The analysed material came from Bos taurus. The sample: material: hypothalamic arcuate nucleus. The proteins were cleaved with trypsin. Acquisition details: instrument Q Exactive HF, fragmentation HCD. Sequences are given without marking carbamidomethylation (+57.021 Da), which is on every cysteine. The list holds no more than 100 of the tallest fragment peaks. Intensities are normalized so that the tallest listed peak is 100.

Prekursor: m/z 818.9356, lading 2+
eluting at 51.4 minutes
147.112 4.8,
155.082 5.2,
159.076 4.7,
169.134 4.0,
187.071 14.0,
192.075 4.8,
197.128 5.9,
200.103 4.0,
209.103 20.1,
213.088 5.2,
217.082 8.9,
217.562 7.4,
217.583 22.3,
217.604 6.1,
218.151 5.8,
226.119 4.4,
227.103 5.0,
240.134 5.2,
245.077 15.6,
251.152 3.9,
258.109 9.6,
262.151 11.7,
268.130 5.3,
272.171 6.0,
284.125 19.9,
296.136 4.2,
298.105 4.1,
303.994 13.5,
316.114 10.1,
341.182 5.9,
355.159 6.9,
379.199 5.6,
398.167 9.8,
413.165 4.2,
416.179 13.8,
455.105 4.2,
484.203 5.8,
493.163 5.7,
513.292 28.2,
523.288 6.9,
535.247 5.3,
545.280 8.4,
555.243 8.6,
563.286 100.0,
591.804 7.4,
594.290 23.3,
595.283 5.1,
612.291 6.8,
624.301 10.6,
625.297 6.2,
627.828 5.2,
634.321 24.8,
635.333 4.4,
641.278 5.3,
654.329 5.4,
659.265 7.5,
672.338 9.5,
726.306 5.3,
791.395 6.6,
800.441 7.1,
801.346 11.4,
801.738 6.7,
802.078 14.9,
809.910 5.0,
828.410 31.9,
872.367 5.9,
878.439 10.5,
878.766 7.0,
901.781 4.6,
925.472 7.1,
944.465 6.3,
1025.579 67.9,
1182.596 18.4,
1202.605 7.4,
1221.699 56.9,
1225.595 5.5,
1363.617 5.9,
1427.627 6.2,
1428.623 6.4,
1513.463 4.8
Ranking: {"GEAGTPVPAGTTAAAIPR": 0.90}
Modified residues: none; Molecular formula: C70H117N21O24; Theoretical neutral mass: 1635.8580 Da; Precursor error: -0.8 ppm; Intensity explained: 28%; Bonds covered: 5 of 17; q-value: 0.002; Source protein: Numb homolog (Drosophila)-like (NUMBL, Q08DC8); Protein positions: 274-291; Taxon: Bos taurus; Order not shown by the fragments: G1-E2, G4-T5, P6-V7, P8-I16, P17-R18
Annotation: 159.076 is a2; 187.071 is b2; 226.119 is int PAG; 258.109 is b3; 272.171 is y2; 398.167 is b5-H2O; 416.179 is b5; 513.292 is y11++; 523.288 is int PVPAGT; 594.290 is b7-H2O; 612.291 is b7; 1025.579 is y11; 1221.699 is y13